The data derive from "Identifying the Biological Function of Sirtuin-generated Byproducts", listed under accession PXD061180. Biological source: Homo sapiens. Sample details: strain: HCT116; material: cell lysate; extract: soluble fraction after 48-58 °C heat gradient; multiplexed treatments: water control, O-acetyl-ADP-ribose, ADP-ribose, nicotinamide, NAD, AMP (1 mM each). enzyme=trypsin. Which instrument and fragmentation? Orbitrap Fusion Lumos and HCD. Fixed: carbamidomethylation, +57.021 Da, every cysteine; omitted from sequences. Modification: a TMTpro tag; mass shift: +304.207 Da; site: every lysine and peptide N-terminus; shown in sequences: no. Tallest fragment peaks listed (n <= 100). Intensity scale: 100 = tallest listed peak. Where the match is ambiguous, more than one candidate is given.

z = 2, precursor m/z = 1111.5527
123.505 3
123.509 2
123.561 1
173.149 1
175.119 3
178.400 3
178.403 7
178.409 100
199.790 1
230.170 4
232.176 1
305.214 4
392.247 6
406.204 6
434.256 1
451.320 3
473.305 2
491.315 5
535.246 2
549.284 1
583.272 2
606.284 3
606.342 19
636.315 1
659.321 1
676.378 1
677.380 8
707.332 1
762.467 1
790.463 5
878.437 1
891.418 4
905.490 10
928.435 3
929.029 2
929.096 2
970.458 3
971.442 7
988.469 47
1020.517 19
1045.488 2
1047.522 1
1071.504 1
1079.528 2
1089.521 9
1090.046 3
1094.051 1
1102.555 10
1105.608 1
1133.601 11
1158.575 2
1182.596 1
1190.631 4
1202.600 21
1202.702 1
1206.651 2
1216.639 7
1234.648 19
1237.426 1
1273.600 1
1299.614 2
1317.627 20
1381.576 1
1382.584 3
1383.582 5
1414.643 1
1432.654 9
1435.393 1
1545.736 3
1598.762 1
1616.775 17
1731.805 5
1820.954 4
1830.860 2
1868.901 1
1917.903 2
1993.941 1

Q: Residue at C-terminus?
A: R = arginine.

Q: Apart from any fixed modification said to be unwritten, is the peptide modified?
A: None to report.

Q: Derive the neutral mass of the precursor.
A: The neutral mass is 2221.091 Da, from (m/z − 1.00728) × 2.

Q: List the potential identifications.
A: SVDALDDLTPPSTAESGSR
Estimated probability: 90%

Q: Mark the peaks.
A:
- 175.12: y1
- 305.21: intact tag
- 392.25: b1
- 406.20: y4
- 473.31: b2-H2O
- 491.32: b2
- 535.25: y5
- 583.27: internal-PPSTAE
- 606.28: y6
- 606.34: b3
- 659.32: y13++
- 677.38: b4
- 707.33: y7
- 762.47: a5
- 790.46: b5
- 891.42: y9
- 905.49: b6
- 970.46: y10-H2O
- 971.44: y10-NH3
- 988.47: y10
- 1020.52: b7
- 1071.50: y11-H2O
- 1089.52: y11
- 1102.56: precursor-H2O++
- 1105.61: a8
- 1133.60: b8
- 1202.60: y12
- 1206.65: a9
- 1216.64: b9-H2O
- 1234.65: b9
- 1299.61: y13-H2O
- 1317.63: y13
- 1414.64: y14-H2O
- 1432.65: y14
- 1545.74: y15
- 1598.76: y16-H2O
- 1616.78: y16
- 1731.81: y17
- 1830.86: y18

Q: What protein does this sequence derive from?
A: Lipolysis-stimulated lipoprotein receptor (LSR, Q86X29), residues 493 to 511.

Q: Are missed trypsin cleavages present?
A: No.

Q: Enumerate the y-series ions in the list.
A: y1, y4, y5, y6, y7, y9, y10, y11, y12, y13, y14, y15, y16, y17 and y18.